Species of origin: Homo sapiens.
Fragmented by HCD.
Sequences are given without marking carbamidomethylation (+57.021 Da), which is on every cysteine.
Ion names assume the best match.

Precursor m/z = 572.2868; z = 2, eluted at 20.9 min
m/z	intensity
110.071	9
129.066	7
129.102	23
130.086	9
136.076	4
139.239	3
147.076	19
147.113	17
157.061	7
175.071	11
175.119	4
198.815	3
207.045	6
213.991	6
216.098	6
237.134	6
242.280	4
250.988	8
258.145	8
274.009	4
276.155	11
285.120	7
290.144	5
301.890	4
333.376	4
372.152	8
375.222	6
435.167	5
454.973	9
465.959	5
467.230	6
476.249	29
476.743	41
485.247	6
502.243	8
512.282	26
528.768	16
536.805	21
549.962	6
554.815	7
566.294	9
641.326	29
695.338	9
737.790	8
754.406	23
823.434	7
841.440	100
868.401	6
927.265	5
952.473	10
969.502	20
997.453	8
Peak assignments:
imm H 110.071
y1-H2O 129.102
y1-NH3 130.086
a2 147.076
y1 147.113
b2-H2O 157.061
b2 175.071
int(SQ) 216.098
int(HV) 237.134
y2-H2O 258.145
y2 276.155
b3-H2O 285.120
b4-H2O 372.152
y3 375.222
y8-H2O++ 476.249
y8-NH3++ 476.743
y8++ 485.247
y4 512.282
y9++ 528.768
y5 641.326
y6 754.406
y7-H2O 823.434
y7 841.440
y8-NH3 952.473
y8 969.502
b9 997.453
First choice: SSQSLEHVEK - 0.99
Share of listed intensity explained: 73% | Bonds covered: 9 of 9 | Measured neutral mass: 1142.559 Da | Order not shown by the fragments: none